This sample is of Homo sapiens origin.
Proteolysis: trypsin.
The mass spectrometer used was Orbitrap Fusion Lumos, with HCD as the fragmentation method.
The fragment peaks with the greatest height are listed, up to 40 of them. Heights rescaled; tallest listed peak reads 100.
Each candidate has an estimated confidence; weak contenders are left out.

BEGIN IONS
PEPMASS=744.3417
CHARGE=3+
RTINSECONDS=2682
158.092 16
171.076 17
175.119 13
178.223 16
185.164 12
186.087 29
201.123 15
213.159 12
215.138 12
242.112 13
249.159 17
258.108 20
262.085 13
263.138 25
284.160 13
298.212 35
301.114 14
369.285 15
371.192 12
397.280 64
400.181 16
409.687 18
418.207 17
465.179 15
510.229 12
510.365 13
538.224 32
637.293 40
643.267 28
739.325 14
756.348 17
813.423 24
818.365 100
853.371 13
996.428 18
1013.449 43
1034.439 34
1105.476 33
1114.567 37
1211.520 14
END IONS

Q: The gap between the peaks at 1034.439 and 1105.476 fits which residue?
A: A difference of 71.037 is observed; it matches alanine (A), residue mass 71.037.

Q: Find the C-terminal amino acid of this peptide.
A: Tyrosine [Y].

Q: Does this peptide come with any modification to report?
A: The answer is no.

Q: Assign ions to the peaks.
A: 418.21 y3 +HVY, 818.37 y7, 409.69 y7(2+), 1034.44 y9 +SE, 1105.48 y10 +A, 186.09 b2 +NA, 301.11 b3 +D, 400.18 b4 +V, 643.27 b6 +NE, 756.35 b7 +L, 1013.45 b9 +QE, 263.14 y2-H2O, 739.33 b7-NH3, 996.43 b9-NH3, 158.09 a2, 258.11 int QE, 371.19 int ELQ, 538.22 int PDSTH, 637.29 int PDSTHV

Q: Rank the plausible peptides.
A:
1) NADVNELQEIASEPDSTHVY (confidence 99%)

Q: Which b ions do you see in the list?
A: b2, b3, b4, b6, b7 and b9.

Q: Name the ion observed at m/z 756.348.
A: At m/z 756.348: b7, corresponding to the first 7 residues (NADVNEL), charge 1+.